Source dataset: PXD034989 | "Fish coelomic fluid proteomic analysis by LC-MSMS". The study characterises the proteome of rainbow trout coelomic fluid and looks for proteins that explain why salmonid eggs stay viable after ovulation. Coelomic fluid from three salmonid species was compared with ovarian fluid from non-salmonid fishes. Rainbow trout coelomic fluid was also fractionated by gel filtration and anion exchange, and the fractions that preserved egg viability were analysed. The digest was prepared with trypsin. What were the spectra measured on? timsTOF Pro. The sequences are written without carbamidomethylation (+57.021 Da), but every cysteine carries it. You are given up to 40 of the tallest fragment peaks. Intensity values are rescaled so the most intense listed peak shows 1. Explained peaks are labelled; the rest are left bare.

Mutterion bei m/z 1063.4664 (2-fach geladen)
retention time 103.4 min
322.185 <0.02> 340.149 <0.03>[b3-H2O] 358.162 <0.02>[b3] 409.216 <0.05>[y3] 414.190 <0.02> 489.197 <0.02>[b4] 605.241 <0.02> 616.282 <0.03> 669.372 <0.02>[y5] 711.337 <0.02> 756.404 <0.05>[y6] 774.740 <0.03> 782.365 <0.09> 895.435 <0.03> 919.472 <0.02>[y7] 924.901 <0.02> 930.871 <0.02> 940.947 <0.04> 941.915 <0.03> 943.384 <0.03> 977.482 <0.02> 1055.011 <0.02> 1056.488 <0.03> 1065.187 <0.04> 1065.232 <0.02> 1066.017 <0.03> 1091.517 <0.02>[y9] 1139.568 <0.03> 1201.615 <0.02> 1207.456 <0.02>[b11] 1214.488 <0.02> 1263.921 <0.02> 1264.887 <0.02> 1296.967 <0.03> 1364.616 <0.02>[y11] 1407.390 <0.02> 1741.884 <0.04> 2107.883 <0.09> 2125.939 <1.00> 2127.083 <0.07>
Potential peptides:
1. ELDMDGTCLDGYSFIFSR (prob. 0.90)
PTMs: only the fixed ones; Matched intensity: 13%; Bond coverage: 8 of 17; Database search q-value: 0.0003; Observed mass: 2124.918 Da